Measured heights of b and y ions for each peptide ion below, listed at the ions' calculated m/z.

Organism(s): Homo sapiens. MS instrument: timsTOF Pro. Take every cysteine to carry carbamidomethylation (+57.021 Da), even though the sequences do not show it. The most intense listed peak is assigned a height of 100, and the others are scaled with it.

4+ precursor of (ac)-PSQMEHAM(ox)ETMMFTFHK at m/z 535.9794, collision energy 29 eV
486.202 100.0 <b4>
970.376 91.6 <b8>
810.397 84.7 <y6>
600.737 71.8 <b10++>
340.182 71.0 <y5++>
431.240 58.8 <y3>
695.304 48.9 <y11++>
532.288 40.5 <y4>
679.356 39.7 <y5>
550.213 16.8 <b9++>

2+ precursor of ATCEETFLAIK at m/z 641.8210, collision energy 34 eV
821.477 100.0 <y7>
950.519 64.4 <y8>
839.324 50.0 <b7>
692.434 43.8 <y6>
591.386 41.1 <y5>
331.234 40.4 <y3>
444.318 40.4 <y4>
591.208 35.6 <b5>
1110.550 32.2 <y9>

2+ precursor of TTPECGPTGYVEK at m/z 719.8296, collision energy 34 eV
850.430 100.0 <y8>
595.309 66.2 <y5>
1236.557 59.0 <y11>
1139.504 55.9 <y10>
793.409 45.7 <y7>
375.224 32.3 <y3>
696.356 26.8 <y6>
1010.461 24.4 <y9>

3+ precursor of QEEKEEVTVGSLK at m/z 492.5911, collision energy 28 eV
545.311 100.0 <y10++>
665.330 93.8 <b12++>
404.250 91.2 <y4>
503.319 73.7 <y5>
347.229 71.0 <y3>
773.331 68.4 <b6>
604.366 57.0 <y6>
961.520 36.0 <y9>
832.477 8.8 <y8>

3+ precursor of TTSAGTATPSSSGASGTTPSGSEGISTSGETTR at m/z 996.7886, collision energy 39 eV
970.446 100.0 <y21++>
650.310 81.0 <y6>
641.299 74.4 <y13++>
733.342 67.3 <y15++>
1149.520 59.5 <y25++>
1422.634 56.5 <b17>
875.411 54.2 <b10>
1057.478 53.6 <y23++>
691.326 50.6 <b8>
862.900 48.2 <y18++>
563.278 45.8 <y5>
1281.592 44.7 <y13>
1368.624 44.7 <y14>
519.241 43.5 <b6>
838.390 41.1 <y8>
418.193 37.5 <b5>
1106.496 35.7 <b13>
951.474 33.9 <y9>
590.278 32.2 <b7>
751.358 32.2 <y7>
962.443 29.2 <b11>
1523.682 19.6 <b18>
1008.496 18.5 <y10>
1465.677 6.0 <y15>